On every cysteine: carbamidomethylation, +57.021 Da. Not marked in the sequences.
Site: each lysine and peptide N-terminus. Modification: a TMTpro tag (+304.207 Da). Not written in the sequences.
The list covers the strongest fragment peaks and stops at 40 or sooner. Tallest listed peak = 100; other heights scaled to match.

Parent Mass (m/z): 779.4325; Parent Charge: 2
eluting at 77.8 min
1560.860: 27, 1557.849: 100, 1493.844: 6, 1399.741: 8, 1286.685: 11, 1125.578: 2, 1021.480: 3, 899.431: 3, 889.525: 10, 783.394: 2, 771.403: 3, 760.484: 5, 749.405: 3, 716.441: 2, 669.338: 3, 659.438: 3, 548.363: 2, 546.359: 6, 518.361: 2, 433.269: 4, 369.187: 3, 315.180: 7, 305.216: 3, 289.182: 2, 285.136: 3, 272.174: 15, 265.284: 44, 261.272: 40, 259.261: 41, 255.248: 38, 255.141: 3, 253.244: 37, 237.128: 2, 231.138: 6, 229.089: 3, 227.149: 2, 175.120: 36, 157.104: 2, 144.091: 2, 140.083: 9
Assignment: QILTEPNADPR
Probability correct: 99%
PTMs: only the fixed ones
Elemental formula: C61[13C]7H113N17[15N]2O22
Error: +1.4 ppm
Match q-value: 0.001
Measured neutral mass: 1556.850 Da
Cleavage: one end was not made by the enzyme
Order not fixed by the main ion series: P6-D9
Peak labels:
y1	175.120
y2-NH3	255.141
y2	272.174
y3-H2O	369.187
b1	433.269
a2	518.361
b2	546.359
b3	659.438
y6	669.338
b4	760.484
b5	889.525
y8	899.431
y10	1125.578
b9	1286.685
precursor	1557.849

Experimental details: Sample origin: Cricetulus griseus. Recorded for this sample: run type: fraction series; strain: CHO-K1 GS; material: cells; extract: tryptic peptides, high pH reversed-phase fraction; fraction: fraction 2. Digestion: trypsin. Acquired on timsTOF Pro.